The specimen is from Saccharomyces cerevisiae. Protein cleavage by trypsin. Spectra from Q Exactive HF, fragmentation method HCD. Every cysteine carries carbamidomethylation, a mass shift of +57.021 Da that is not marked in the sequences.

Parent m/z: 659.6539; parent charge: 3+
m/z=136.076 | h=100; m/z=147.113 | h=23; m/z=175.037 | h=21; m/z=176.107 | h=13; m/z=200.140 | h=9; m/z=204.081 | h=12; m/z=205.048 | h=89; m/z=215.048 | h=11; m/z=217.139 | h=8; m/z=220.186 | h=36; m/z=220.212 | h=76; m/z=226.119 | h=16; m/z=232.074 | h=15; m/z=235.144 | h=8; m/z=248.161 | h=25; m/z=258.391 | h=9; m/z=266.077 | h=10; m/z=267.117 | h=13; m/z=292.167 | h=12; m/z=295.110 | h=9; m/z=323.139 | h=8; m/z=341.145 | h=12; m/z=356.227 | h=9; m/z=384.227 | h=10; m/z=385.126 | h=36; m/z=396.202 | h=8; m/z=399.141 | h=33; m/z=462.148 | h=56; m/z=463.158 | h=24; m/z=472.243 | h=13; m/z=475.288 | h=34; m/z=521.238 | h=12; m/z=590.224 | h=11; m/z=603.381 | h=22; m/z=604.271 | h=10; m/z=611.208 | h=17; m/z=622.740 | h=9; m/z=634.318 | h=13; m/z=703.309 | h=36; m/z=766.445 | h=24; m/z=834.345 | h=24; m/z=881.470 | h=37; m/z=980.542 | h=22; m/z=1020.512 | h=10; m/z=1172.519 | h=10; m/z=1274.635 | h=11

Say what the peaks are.
- 147.113: y1 +K
- 248.161: y2 +T
- 475.288: y4 +NI
- 603.381: y5 +K
- 766.445: y6 +Y
- 881.470: y7 +D
- 980.542: y8 +V
- 1274.635: y10 +MY
- 232.074: b2 +AC
- 590.224: b5 +DDK
- 703.309: b6 +I
- 834.345: b7 +M
- 204.081: a2
- 356.227: int. KNI
- 472.243: int. DDKI
- 521.238: int. DYKN
- 136.076: Y immonium

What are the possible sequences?
ACDDKIMYVDYKNITK
ID confidence: confident, 99%

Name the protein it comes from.
Pyruvate kinase 1 (CDC19, P00549), residues 120 to 135.

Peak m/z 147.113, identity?
mz=147.113; ion=y1; description=the last residue (K), charge 1+

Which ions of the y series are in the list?
y1, y2, y4, y5, y6, y7, y8 and y10.

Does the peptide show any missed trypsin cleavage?
2; cleavage was missed after K5 and K12.